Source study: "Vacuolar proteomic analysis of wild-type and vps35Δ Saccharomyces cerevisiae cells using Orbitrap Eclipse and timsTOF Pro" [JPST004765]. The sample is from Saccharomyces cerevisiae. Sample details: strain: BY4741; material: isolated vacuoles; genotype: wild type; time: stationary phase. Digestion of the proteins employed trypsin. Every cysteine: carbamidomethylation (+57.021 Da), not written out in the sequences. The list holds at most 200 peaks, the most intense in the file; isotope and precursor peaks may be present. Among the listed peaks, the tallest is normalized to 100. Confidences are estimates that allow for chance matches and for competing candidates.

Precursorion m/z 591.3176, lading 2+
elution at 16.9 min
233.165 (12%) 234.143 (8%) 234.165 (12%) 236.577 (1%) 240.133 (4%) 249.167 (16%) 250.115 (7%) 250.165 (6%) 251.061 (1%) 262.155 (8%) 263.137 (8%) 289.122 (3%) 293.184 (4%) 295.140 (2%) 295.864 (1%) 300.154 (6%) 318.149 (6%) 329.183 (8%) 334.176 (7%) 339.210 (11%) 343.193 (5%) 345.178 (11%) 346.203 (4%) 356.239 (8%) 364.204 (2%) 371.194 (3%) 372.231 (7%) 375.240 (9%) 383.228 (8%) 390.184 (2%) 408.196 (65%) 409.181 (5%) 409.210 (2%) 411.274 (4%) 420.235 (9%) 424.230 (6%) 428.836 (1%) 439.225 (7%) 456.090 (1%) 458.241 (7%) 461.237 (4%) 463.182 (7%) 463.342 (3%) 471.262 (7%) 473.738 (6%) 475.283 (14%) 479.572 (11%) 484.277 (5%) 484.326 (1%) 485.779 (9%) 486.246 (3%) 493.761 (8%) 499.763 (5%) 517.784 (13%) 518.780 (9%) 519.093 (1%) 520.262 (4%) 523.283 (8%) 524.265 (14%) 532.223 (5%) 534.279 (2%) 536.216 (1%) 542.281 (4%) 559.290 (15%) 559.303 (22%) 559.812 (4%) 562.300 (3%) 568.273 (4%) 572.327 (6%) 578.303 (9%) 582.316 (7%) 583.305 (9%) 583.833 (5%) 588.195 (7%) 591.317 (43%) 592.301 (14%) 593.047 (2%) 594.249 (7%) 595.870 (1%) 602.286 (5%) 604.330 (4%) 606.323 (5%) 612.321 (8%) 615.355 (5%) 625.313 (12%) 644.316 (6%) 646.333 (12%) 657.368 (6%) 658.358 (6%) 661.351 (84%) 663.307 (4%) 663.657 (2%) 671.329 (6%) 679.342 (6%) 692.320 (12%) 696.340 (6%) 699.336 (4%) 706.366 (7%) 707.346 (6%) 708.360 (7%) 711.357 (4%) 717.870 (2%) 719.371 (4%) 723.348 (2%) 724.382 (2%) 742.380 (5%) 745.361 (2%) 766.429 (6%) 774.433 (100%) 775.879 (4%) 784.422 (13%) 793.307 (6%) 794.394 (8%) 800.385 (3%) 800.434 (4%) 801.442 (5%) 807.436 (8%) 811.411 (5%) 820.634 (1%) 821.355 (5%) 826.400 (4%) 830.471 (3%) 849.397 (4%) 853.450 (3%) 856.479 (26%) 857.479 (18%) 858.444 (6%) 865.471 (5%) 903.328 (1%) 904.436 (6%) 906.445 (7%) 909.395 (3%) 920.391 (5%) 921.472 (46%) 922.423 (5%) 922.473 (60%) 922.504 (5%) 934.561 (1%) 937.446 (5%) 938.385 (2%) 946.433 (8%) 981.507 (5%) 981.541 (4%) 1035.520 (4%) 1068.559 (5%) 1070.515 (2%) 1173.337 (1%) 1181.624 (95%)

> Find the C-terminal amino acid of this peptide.
K, that is, lysine.

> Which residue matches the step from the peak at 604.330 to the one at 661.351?
Observed 57.021, residue mass 57.021, matched to glycine (G).

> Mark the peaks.
y2 (234.143), y4 (475.283), y5 (604.330), y6 (661.351), y7 (774.433), y8 (921.472), y8²⁺ (461.237), y9²⁺ (517.784), b3 (408.196), b5 (578.303), b6 (707.346), b9 (1035.520), y3-NH3 (345.178), y6-NH3 (644.316), y8-CH4SO (857.479), y8-NH3 (904.436), y9-CH4SO²⁺ (485.779), b3-H2O (390.184), a2 (233.165), precursor-H2O²⁺ (582.316), precursor²⁺ (591.317), precursor (1181.624), int. LGE (300.154), int. M[Oxidation]LG (318.149), int. IQS (329.183), int. EIQ (371.194)

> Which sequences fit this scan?
1. FIM[Oxidation]LGEIQSK [high]

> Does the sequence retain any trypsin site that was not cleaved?
No missed cleavages.